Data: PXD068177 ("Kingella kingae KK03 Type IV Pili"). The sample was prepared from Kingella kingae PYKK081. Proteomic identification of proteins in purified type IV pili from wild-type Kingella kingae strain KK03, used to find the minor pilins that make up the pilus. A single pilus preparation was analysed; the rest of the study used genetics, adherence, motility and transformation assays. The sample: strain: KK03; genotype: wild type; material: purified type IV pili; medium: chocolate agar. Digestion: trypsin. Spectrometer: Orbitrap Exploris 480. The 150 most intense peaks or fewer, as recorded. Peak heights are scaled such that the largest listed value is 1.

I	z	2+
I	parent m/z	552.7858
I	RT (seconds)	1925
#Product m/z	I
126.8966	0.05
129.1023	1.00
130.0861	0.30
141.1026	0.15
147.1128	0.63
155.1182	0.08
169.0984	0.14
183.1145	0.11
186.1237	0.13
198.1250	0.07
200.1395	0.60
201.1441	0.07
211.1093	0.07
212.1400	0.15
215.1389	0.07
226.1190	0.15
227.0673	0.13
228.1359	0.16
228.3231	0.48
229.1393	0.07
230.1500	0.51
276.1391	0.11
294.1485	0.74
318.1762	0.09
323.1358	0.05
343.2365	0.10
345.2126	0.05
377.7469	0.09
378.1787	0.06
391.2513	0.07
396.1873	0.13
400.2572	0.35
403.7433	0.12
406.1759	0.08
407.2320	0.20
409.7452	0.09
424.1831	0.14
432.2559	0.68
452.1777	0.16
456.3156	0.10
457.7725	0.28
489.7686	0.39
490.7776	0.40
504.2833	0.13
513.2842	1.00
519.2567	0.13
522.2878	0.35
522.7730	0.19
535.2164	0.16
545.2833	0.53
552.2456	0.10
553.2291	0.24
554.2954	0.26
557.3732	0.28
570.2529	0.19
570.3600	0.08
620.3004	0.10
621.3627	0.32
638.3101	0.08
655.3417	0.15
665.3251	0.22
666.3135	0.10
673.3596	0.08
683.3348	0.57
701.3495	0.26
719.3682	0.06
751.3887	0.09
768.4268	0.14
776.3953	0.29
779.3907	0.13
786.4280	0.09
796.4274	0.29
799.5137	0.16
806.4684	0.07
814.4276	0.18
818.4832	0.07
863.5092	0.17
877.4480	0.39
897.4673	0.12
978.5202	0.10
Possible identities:
1. NLTGSLSNNGK (confidence 99%)
Molecular formula: C44H77N15O18
Calculated monoisotopic mass: 1103.5571 Da
Bonds covered: 7 of 10
Organism: Kingella kingae
Measured neutral mass: 1103.557 Da
Stretches of unproven order: N1-L2, S5-L6, N9-G10
Peak assignments: 129.1023 (y1-H2O), 130.0861 (y1-NH3), 147.1128 (y1), 186.1237 (y2-H2O), 200.1395 (a2), 201.1441 (a2 iso1), 211.1093 (b2-NH3), 228.1359 (b2), 318.1762 (y3), 519.2567 (y5), 655.3417 (b7-H2O), 673.3596 (b7), 701.3495 (y7-H2O), 719.3682 (y7), 776.3953 (y8), 877.4480 (y9)